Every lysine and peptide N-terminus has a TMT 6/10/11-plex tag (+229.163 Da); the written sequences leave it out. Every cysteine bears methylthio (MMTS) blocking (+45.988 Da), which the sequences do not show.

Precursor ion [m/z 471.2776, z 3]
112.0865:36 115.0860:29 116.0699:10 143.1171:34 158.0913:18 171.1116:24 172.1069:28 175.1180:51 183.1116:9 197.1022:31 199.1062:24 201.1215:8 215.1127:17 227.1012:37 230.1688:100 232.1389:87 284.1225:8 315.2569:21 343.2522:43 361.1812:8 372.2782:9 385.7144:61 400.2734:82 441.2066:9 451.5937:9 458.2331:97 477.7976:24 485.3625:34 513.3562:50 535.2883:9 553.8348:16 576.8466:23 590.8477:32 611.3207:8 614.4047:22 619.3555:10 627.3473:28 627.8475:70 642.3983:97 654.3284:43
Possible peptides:
1. LGLEVGRPEGR (prob. 99%)
Elemental formula: C58[13C]4H107N18[15N]O18
Explained intensity: 80%
Cleavages seen: 8 of 10
Order taken from the database: V5-R7
Peak assignments:
112.0865 36 R-NH3 immonium
115.0860 29 none
116.0699 10 none
143.1171 34 int GL-CO
158.0913 18 y1-NH3
171.1116 24 int GL
172.1069 28 none
175.1180 51 y1
183.1116 9 none
197.1022 31 none
199.1062 24 int PE-CO
201.1215 8 none
215.1127 17 y2-NH3
227.1012 37 int PE
230.1688 100 tag ion
232.1389 87 y2
284.1225 8 int PEG
315.2569 21 a1
343.2522 43 b1
361.1812 8 y3
372.2782 9 a2
385.7144 61 y7²⁺
400.2734 82 b2
441.2066 9 y4-NH3
451.5937 9 none
458.2331 97 y4
477.7976 24 b7²⁺
485.3625 34 a3
513.3562 50 b3
535.2883 9 y10²⁺
553.8348 16 none
576.8466 23 none
590.8477 32 b9²⁺
611.3207 8 none
614.4047 22 a4
619.3555 10 b10²⁺
627.3473 28 none
627.8475 70 none
642.3983 97 b4
654.3284 43 y6-NH3

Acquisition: Species in the dataset: Mus musculus and Rattus norvegicus. Digest: trypsin. The experiment used Q Exactive HF as its mass spectrometer.